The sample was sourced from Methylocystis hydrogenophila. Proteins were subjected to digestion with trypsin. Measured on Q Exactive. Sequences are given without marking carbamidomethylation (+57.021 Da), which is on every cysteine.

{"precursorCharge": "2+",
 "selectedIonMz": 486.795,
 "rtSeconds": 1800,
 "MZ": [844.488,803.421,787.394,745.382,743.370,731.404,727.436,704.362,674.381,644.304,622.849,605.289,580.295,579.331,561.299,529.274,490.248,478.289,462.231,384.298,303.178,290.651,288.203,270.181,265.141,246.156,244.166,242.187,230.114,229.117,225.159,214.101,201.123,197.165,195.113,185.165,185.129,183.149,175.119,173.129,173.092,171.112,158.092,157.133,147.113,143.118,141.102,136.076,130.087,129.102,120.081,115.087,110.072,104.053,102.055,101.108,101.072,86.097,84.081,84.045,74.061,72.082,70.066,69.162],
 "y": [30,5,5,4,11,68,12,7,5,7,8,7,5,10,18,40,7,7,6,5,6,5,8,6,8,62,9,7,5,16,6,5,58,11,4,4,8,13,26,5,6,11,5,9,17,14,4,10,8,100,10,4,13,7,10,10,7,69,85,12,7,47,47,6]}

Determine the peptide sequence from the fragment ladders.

With m/z 486.795 and charge 2+, the precursor has a neutral mass of 971.575 Da.

Beginning at water plus a proton (19.018), read the y ions from the C-terminus:
y1 175.119: +156.101 = R
y2 246.156: +71.037 = A
y4 462.231: +216.075 = possibly D + T, or E + S (order not shown)
y5 561.299: +99.068 = V
y6 674.381: +113.082 = L/I
y7 731.404: +57.023 = G
y8 844.488: +113.084 = L/I
Between the last y ion and the whole peptide (MH+): 128.09 = K

In the b series, reading runs from the N-terminus and begins at a proton (1.007):
b2 242.187: +241.180 = possibly K + L/I (order not shown)
b? 727.436: +485.249 = an unassigned stretch
What is left from the last b ion to MH+ less water: 227.14 = possibly A + R, or L/I + N, or Q + V (order not shown)

Result: KLGLV<216.075>AR, incomplete where a mass is shown. Each L may be isoleucine.

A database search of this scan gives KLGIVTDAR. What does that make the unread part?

216.075: TD, 216.075 by calculation
The peptide's calculated mass is 971.576 Da.

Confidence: 99%
Peak annotations: 72.082 [imm. V] | 74.061 [imm. T] | 84.081 [imm. K-NH3] | 86.097 [imm. L/I] | 101.108 [a1] | 158.092 [y1-NH3] | 175.119 [y1] | 225.159 [b2-NH3] | 242.187 [b2] | 246.156 [y2] | 270.181 [GIV internal] | 462.231 [y4] | 561.299 [y5] | 674.381 [y6] | 727.436 [b7] | 731.404 [y7] | 844.488 [y8]